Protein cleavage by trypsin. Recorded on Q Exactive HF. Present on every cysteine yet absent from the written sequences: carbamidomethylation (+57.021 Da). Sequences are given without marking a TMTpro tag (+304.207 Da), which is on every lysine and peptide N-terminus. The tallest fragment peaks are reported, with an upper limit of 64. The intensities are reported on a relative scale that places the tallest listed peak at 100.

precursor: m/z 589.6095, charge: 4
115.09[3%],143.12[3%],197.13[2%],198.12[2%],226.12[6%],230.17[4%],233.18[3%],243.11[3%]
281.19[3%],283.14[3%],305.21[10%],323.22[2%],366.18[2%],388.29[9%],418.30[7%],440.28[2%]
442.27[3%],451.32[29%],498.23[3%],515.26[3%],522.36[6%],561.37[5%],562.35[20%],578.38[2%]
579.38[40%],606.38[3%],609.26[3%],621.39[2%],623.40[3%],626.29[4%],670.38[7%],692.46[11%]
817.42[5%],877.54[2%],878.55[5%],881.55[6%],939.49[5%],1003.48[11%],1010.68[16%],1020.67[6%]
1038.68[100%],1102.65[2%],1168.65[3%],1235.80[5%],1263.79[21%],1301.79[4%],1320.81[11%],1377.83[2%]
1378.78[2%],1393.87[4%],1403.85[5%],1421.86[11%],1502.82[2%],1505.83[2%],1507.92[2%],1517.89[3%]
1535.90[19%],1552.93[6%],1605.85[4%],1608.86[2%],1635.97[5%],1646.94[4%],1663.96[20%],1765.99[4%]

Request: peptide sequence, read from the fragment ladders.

A precursor at m/z 589.6095 with charge 4+ means a neutral mass of 2354.409 Da.

Stepping through the y ions from the C-terminus, beginning from water plus a proton (19.018):
y1 451.32: +432.30 = K(+304.21)
y2 579.38: +128.06 = Q
y3 692.46: +113.08 = L/I
Whole peptide (MH+) minus the last y ion: 1662.96 = an unread stretch

b ions in order from the N-terminus, measured from a proton (1.007):
b1 418.30: +417.29 = L/I with the terminal +304.21
b3 606.38: +188.08 = possibly G + M, or S + T (order not shown)
b4 1038.68: +432.30 = K(+304.21)
b6 1263.79: +225.11 = possibly P + Q (order not shown)
b7 1320.81: +57.02 = G
b8 1421.86: +101.05 = T
b9 1535.90: +114.04 = N
b10 1663.96: +128.06 = Q
Subtracting water and the last b ion from MH+: 673.45 = an unread stretch

What the steps support is L{188.08}K{225.11}GTNQLQK; they leave the rest open. L is written for L/I.

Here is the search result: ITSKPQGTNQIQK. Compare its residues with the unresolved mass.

TS weighs 188.080, for the gap of 188.08.
PQ weighs 225.111, for the gap of 225.11.
Calculated mass 2354.410 Da; observed 2354.409 Da.

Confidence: very high, 99%
What each peak is: 451.32 is y1+, 579.38 is y2+, 692.46 is y3+, 418.30 is b1+, 606.38 is b3+, 1038.68 is b4+, 1263.79 is b6+, 1320.81 is b7+, 1421.86 is b8+, 1535.90 is b9+, 1663.96 is b10+, 561.37 is y2-H2O+, 562.35 is y2-NH3+, 1020.67 is b4-H2O+, 1403.85 is b8-H2O+, 1517.89 is b9-H2O+, 1646.94 is b10-NH3+, 1010.68 is a4+, 1235.80 is a6+, 1393.87 is a8+, 1507.92 is a9+, 1635.97 is a10+, 198.12 is int PQ-CO, 226.12 is int PQ, 243.11 is int NQ, 283.14 is int PQG, 498.23 is int PQGTN, 621.39 is int TSK, 626.29 is int PQGTNQ, 305.21 is cleaved tag